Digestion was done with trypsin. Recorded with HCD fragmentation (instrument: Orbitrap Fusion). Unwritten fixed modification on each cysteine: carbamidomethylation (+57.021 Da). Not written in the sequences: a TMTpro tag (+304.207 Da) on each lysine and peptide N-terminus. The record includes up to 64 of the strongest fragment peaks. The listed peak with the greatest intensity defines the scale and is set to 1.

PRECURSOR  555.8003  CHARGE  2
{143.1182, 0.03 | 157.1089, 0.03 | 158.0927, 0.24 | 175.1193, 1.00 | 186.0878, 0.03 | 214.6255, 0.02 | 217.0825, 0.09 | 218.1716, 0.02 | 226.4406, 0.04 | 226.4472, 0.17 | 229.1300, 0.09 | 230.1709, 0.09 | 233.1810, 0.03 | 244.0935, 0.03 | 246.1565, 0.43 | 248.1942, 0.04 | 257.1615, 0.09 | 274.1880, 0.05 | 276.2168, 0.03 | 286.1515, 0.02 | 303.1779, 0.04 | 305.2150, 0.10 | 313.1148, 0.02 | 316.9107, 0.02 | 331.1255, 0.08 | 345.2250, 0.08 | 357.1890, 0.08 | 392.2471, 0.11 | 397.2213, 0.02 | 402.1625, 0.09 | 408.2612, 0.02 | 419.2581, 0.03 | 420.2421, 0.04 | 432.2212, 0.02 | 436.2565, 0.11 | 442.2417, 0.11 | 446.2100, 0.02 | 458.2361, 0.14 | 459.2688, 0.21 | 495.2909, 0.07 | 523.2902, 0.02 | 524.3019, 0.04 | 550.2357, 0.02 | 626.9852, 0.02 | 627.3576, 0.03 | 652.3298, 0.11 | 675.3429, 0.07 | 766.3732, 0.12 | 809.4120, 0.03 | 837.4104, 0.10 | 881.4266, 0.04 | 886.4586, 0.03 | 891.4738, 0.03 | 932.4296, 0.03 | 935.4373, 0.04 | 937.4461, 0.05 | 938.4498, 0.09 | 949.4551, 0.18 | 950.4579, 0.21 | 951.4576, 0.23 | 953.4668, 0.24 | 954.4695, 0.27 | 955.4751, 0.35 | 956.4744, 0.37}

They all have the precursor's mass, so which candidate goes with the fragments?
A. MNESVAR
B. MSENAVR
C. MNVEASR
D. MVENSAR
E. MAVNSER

Final answer: B, MSENAVR. Matches among the b and y ions: 6 for A, 10 for B, 3 for C, 4 for D and 3 for E.

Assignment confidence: confident, 98%
Assignments: y1 at 175.1193 | y2 at 274.1880 | y3 at 345.2250 | y4 at 459.2688 | y6 at 675.3429 | b1 at 436.2565 | b2 at 523.2902 | b3 at 652.3298 | b4 at 766.3732 | b5 at 837.4104 | y1-H2O at 157.1089 | y1-NH3 at 158.0927 | y2-NH3 at 257.1615 | y4-NH3 at 442.2417 | a1 at 408.2612 | a2 at 495.2909 | a5 at 809.4120 | internal SEN-H2O at 313.1148 | internal SEN at 331.1255 | internal SENA at 402.1625 | tag ion at 305.2150